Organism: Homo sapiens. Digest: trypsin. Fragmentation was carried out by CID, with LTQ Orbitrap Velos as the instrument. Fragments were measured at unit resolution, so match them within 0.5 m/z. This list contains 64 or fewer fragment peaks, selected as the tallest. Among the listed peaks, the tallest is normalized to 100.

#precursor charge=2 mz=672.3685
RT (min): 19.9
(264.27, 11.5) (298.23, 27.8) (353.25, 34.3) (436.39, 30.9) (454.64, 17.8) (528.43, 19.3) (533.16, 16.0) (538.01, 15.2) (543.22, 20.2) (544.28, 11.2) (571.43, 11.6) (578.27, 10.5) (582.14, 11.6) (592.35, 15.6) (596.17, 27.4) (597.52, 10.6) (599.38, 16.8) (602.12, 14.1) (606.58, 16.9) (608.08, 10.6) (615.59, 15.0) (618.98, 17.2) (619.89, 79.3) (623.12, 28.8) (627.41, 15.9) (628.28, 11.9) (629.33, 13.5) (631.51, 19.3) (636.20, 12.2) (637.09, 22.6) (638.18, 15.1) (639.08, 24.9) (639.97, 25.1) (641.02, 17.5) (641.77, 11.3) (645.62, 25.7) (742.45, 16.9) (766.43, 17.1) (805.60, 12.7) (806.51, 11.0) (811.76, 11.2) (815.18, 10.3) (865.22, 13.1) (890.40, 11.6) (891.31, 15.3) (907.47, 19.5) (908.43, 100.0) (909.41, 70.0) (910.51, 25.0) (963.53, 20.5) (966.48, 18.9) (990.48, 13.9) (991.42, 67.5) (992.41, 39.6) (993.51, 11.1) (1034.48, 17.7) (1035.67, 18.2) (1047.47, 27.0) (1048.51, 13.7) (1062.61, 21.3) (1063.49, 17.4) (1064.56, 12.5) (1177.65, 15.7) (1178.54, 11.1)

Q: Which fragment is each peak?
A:
353.25	y(3)+
596.17	y(6)+
908.43	y(9)+
538.01	y(10)++
436.39	b(4)+
533.16	b(5)+
805.60	b(8)+
991.42	b(10)+
1062.61	b(11)+
890.40	y(9)-H2O+
578.27	y(6)-H2O+ or y(11)-H2O++
909.41	y(9)+ isotope
992.41	b(10)+ isotope
1063.49	b(11)+ isotope

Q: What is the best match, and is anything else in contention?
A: LGVR[+10.0083]PSQGGEAPR[+10.0083] (prob. 99%)

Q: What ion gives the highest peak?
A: m/z 908.43 is assigned as y(9)+, that is, the last 9 residues (PSQGGEAPR), charge 1+.